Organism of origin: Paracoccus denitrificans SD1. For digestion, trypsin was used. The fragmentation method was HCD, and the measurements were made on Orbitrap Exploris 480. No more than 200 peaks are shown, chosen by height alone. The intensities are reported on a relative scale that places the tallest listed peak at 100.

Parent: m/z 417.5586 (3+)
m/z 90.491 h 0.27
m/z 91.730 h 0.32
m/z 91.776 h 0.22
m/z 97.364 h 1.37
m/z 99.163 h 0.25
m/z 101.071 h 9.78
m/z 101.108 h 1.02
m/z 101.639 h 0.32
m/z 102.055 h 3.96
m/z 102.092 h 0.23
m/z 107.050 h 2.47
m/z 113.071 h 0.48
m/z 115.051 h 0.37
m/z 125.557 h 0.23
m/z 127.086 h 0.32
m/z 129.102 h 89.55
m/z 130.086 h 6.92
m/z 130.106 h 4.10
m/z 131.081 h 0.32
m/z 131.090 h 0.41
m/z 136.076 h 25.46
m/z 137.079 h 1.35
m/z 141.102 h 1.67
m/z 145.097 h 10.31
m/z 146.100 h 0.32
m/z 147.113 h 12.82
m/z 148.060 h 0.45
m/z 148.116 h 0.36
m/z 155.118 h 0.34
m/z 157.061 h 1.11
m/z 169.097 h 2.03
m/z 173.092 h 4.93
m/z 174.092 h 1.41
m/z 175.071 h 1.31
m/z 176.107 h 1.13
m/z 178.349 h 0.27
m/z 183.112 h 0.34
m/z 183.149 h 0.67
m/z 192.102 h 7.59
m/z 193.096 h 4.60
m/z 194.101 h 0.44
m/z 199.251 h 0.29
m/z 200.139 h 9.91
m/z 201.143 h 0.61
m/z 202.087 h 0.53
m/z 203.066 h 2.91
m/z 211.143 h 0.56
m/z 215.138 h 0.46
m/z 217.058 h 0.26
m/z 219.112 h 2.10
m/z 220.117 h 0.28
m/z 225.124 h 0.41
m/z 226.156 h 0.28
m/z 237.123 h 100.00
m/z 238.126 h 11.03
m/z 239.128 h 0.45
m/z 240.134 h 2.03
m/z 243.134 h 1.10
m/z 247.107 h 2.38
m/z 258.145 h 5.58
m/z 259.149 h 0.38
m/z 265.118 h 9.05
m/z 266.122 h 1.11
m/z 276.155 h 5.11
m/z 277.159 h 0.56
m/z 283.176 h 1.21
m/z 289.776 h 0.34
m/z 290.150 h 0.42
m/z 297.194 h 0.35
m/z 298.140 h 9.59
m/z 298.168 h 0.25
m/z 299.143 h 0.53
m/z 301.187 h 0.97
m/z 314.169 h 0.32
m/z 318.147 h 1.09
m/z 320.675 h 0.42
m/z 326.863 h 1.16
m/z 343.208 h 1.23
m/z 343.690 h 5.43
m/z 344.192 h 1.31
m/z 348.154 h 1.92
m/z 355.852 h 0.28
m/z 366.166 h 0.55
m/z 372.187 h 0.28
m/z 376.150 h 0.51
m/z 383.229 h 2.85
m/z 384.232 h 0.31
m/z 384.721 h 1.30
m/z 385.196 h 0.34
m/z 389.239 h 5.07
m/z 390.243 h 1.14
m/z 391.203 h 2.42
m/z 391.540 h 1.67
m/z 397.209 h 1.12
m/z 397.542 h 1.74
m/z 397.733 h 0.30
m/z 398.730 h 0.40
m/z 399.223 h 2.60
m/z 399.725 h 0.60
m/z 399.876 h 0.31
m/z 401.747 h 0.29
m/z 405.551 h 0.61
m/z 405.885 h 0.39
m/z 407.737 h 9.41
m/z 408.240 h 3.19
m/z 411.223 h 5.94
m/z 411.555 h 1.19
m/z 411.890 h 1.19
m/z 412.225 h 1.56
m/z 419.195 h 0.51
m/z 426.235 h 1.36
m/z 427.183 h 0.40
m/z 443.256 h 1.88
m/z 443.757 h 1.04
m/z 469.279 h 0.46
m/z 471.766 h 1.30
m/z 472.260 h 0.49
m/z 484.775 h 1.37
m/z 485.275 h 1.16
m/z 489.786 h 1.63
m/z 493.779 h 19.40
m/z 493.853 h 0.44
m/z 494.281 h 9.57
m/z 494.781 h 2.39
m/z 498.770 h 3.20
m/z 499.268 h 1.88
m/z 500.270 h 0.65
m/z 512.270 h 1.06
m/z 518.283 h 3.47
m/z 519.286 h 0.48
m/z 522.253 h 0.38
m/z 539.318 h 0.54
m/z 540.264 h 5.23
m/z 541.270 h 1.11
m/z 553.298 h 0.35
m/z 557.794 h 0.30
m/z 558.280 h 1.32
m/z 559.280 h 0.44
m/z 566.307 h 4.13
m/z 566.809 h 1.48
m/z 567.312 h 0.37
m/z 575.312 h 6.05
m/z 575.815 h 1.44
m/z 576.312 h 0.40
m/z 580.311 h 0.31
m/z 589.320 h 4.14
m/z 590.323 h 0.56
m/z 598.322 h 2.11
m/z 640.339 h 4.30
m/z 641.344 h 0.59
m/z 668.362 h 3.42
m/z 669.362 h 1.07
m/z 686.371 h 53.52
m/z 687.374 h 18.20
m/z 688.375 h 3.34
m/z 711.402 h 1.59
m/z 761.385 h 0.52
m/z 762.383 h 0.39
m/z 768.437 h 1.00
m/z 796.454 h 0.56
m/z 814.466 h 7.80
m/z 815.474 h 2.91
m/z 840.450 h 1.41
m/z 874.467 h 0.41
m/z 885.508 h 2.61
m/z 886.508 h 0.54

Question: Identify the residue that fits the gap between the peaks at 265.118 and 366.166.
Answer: Gap 101.048: threonine (T), residue mass 101.048.

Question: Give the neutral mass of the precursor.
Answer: The calculation (m/z − 1.00728) × 3 returns 1249.654 Da.

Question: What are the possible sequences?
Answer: TYTAKPAEIEK, probability 99%

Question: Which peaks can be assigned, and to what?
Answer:
m/z 147.113: y1
m/z 276.155: y2
m/z 389.239: y3
m/z 518.283: y4
m/z 589.320: y5
m/z 686.371: y6
m/z 343.690: y6²⁺
m/z 814.466: y7
m/z 407.737: y7²⁺
m/z 885.508: y8
m/z 443.256: y8²⁺
m/z 493.779: y9²⁺
m/z 575.312: y10²⁺
m/z 265.118: b2
m/z 366.166: b3
m/z 129.102: y1-H2O
m/z 130.086: y1-NH3
m/z 258.145: y2-H2O
m/z 500.270: y4-H2O
m/z 668.362: y6-H2O
m/z 796.454: y7-H2O
m/z 398.730: y7-H2O²⁺
m/z 399.223: y7-NH3²⁺
m/z 484.775: y9-H2O²⁺
m/z 566.307: y10-H2O²⁺
m/z 247.107: b2-H2O
m/z 348.154: b3-H2O
m/z 419.195: b4-H2O
m/z 237.123: a2
m/z 141.102: int(PA-CO)
m/z 145.097: int(TA-CO)
m/z 169.097: int(PA)
m/z 173.092: int(TA)
m/z 200.139: int(AK)
m/z 215.138: int(EI-CO)
m/z 225.124: int(EI-H2O)
m/z 226.156: int(KP)
m/z 243.134: int(EI)
m/z 283.176: int(TAK-H2O)
m/z 297.194: int(AKP)
m/z 298.140: int(PAE)
m/z 301.187: int(TAK)
m/z 314.169: int(AEI)
m/z 411.223: int(PAEI)
m/z 426.235: int(KPAE)
m/z 540.264: int(PAEIE)
m/z 101.108: immonium K
m/z 102.055: immonium E
m/z 136.076: immonium Y
m/z 130.106: y1-H2O isotope
m/z 131.090: y1-NH3 isotope
m/z 137.079: immonium Y isotope
m/z 146.100: int(TA-CO) isotope
m/z 148.116: y1 isotope
m/z 201.143: int(AK) isotope
m/z 238.126: a2 isotope
m/z 239.128: a2 2nd isotope
m/z 259.149: y2-H2O isotope
m/z 266.122: b2 isotope
m/z 277.159: y2 isotope
m/z 299.143: int(PAE) isotope
m/z 344.192: y6²⁺ isotope
m/z 390.243: y3 isotope
m/z 399.725: y7-NH3²⁺ isotope
m/z 408.240: y7²⁺ isotope
m/z 412.225: int(PAEI) isotope
m/z 443.757: y8²⁺ isotope
m/z 485.275: y9-H2O²⁺ isotope
m/z 494.281: y9²⁺ isotope
m/z 494.781: y9²⁺ 2nd isotope
m/z 519.286: y4 isotope
m/z 541.270: int(PAEIE) isotope
m/z 566.809: y10-H2O²⁺ isotope
m/z 567.312: y10-H2O²⁺ 2nd isotope
m/z 575.815: y10²⁺ isotope
m/z 576.312: y10²⁺ 2nd isotope
m/z 590.323: y5 isotope
m/z 669.362: y6-H2O isotope
m/z 687.374: y6 isotope
m/z 688.375: y6 2nd isotope
m/z 815.474: y7 isotope
m/z 886.508: y8 isotope